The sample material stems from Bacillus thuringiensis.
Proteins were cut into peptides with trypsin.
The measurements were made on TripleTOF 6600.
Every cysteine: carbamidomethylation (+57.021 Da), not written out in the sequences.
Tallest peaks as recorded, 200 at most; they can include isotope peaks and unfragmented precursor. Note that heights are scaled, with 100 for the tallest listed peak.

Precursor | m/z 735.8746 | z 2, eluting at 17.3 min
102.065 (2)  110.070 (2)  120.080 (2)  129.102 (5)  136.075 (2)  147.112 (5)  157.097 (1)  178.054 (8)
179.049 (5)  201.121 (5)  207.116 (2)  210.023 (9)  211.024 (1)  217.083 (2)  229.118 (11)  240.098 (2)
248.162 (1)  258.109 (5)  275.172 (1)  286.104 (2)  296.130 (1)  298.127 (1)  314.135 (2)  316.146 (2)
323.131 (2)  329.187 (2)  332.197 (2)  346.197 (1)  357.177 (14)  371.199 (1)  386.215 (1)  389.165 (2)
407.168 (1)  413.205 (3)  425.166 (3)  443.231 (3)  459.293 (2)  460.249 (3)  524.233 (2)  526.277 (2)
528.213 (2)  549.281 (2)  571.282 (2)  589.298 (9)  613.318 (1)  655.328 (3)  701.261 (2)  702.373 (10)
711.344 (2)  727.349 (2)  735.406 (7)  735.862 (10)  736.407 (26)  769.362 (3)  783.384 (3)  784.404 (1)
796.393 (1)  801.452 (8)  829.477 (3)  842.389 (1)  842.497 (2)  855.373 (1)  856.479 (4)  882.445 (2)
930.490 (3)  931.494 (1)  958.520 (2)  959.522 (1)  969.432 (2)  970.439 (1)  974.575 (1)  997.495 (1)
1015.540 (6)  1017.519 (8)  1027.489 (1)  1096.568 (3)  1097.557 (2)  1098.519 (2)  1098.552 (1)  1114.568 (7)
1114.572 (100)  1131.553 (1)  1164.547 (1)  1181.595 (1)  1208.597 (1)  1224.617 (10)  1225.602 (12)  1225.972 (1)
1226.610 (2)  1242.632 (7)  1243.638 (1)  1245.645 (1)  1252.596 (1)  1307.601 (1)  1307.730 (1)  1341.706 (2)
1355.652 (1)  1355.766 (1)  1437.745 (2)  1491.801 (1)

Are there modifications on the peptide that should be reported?
Modifications to report: none.

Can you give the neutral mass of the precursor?
First m/z − 1.00728, then × 2: 1469.735 Da.

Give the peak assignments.
y1-H2O (129.102), y1 (147.112), a2 (201.121), internal-SE (217.083), b2 (229.118), internal-EQ-H2O (240.098), internal-EQ (258.109), y2 (275.172), internal-PSE (314.135), a3 (329.187), y3 (332.197), b3 (357.177), internal-PSEV (413.205), y4-NH3 (443.231), y4 (460.249), b5-NH3 (524.233), y10-NH3++ (549.281), y5-H2O (571.282), y5 (589.298), y11-NH3++ (613.318), internal-PSEVLE (655.328), y6 (702.373), precursor-NH3++ (727.349), b7 (769.362), y7-NH3 (784.404), y7 (801.452), b8 (882.445), y8 (930.490), y8 M+1 (931.494), y9 (1017.519), y10-H2O (1096.568), y10-NH3 (1097.557), y10-NH3 M+1 (1098.552), y10 (1114.572), y11-H2O (1224.617), y11-NH3 (1225.602), y11-NH3 M+1 (1226.610), y11 (1242.632), y11 M+1 (1243.638), b12-NH3 (1307.601)

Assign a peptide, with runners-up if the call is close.
VEQPSEVLEQGQK
Probability: 99%

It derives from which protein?
Small ribosomal subunit protein bS1 homolog (rpsA, A0A0B5XDV4), residues 225 to 237; number of other genes with the same peptide: 7.

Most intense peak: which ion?
What appears at m/z 1114.572 is y10, namely the last 10 residues (PSEVLEQGQK), charge 1+.